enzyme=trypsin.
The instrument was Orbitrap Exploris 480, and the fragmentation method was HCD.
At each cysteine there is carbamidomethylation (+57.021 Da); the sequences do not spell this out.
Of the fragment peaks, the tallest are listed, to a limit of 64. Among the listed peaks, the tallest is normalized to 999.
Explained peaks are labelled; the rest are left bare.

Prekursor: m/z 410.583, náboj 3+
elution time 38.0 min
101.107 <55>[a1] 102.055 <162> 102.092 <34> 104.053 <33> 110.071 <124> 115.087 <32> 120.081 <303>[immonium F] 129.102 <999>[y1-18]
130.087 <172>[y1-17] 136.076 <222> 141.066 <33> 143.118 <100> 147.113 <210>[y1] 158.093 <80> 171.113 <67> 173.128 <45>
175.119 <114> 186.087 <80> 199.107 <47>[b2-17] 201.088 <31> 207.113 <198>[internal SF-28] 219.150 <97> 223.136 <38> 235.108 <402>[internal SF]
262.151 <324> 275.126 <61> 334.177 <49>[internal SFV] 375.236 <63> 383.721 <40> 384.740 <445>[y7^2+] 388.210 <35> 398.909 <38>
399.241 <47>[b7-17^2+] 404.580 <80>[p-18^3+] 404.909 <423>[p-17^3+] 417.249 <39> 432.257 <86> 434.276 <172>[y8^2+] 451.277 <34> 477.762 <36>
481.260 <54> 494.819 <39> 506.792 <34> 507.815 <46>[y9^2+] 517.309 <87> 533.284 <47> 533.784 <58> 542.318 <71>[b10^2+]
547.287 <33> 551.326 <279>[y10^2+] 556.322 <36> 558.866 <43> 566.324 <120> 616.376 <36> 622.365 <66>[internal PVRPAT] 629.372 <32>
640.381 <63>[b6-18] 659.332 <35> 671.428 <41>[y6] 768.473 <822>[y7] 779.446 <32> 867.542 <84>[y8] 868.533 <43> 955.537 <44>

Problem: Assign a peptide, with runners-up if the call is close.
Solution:
- KSFVPVRPATK [very high]

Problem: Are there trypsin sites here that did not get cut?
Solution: missed=1; after K1.

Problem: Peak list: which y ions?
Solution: y1, y6, y7, y8, y9 and y10.

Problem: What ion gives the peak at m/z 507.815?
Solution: The peak at m/z 507.815 is the ion y9^2+, which here means the last 9 residues (FVPVRPATK), charge 2+.

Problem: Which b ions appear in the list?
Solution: b10.